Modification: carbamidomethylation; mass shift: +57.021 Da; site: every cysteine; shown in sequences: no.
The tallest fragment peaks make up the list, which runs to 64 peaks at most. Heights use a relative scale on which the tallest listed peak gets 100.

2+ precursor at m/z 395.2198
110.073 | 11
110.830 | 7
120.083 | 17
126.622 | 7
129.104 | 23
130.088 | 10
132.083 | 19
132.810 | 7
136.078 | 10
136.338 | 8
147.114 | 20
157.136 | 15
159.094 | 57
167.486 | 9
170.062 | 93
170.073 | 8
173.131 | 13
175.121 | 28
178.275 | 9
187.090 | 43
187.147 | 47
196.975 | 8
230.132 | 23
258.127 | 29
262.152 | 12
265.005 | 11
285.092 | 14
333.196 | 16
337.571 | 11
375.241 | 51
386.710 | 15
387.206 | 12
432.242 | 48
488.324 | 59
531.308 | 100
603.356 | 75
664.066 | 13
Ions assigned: 175.121 [y1 +R], 262.152 [y2 +S], 375.241 [y3 +L], 488.324 [y4 +I], 603.356 [y5 +D], 387.206 [a3], 386.710 [parent-NH3++], 159.094 [imm(W)]
Leading candidate: WDILSR
Certainty: 99%
Other contenders: none
PTMs: none
Elemental formula: C36H56N10O10
Explained intensity: 32%
Bond coverage: 5 of 5
Protein match: U5 small nuclear ribonucleoprotein 200 kDa helicase (SNRNP200, O75643)
Position in protein: 1432-1437
Observed mass: 788.425 Da

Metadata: Sample: Homo sapiens. Protein cleavage by trypsin. These are HCD spectra.